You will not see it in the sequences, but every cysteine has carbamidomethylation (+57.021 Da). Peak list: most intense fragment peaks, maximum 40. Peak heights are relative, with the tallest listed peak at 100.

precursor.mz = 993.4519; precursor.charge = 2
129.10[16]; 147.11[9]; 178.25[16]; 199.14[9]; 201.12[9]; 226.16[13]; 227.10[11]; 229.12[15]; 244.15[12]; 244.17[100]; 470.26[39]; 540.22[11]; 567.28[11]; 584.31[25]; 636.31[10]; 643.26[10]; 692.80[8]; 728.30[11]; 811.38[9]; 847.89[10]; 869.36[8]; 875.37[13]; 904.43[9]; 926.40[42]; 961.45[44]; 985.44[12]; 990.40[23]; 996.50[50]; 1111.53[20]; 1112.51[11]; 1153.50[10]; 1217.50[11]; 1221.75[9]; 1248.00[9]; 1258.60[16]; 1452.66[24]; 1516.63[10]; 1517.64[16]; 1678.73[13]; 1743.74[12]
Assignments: 147.11 is y1, 244.17 is y2, 470.26 is y4, 584.31 is y5, 996.50 is y9, 1111.53 is y10, 1258.60 is y11, 229.12 is b2, 728.30 is b7, 875.37 is b8, 990.40 is b9, 1516.63 is b14, 129.10 is y1-H2O, 226.16 is y2-H2O, 567.28 is y5-NH3, 811.38 is b8-CH4SO, 926.40 is b9-CH4SO, 643.26 is b12-H2O(2+), 692.80 is b13-H2O(2+), 1678.73 is b16-CH4SO, 201.12 is a2, 961.45 is parent-CH4SO(2+), 227.10 is PE internal, 1517.64 is b14+i
Best hit: DLASM(+15.99)GHFDPESVNPEPK
Confidence: secure, 99%
Competing matches: n/a
Elemental formula: C85H128N22O31S; Precursor mass error: +2.8 ppm; Cleavages seen: 8 of 17; Precursor neutral mass: 1984.889 Da; Order not shown by the fragments: D1-L2, A3-H7, P10-V13, P15-E16

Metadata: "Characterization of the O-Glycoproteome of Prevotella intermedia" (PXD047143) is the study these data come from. In terms of species, the sample is from Prevotella intermedia ATCC 25611 = DSM 20706. Recorded for this sample: strain: ATCC 25611. Peptides were produced with trypsin as the protease. Which instrument? Orbitrap Fusion Lumos.